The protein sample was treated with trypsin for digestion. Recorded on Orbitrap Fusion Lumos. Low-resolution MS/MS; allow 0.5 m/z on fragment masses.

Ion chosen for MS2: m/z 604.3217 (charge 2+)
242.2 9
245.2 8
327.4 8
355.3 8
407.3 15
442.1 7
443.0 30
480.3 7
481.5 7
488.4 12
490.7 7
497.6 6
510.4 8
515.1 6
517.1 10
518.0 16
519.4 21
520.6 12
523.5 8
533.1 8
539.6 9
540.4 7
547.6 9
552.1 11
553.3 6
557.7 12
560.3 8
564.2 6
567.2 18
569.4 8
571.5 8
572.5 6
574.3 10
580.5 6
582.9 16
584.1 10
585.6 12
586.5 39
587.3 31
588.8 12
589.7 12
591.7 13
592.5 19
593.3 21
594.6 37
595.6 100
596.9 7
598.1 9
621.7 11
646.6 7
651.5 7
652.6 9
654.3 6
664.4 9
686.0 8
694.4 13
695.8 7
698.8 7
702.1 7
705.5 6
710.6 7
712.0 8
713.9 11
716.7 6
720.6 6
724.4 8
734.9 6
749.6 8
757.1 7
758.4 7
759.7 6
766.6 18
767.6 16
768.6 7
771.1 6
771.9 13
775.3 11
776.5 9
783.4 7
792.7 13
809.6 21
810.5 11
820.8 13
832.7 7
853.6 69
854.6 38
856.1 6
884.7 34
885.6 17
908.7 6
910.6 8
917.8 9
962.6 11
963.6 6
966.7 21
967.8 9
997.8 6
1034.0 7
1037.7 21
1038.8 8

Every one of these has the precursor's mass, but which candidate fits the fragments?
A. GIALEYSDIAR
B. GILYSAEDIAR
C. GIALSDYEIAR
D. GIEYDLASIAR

GIALSDYEIAR (C). How many b and y ions match? 9 for A, 4 for B, 14 for C and 6 for D.

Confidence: 0.99
Matched peaks:
* 488.4 = y4
* 651.5 = y5
* 766.6 = y6
* 853.6 = y7
* 966.7 = y8
* 1037.7 = y9
* 519.4 = y9(2+)
* 242.2 = b3
* 355.3 = b4
* 720.6 = b7
* 962.6 = b9
* 749.6 = y6-NH3
* 327.4 = a4
* 595.6 = parent-H2O(2+)
* 854.6 = y7 isotope
* 963.6 = b9 isotope
* 967.8 = y8 isotope
* 1038.8 = y9 isotope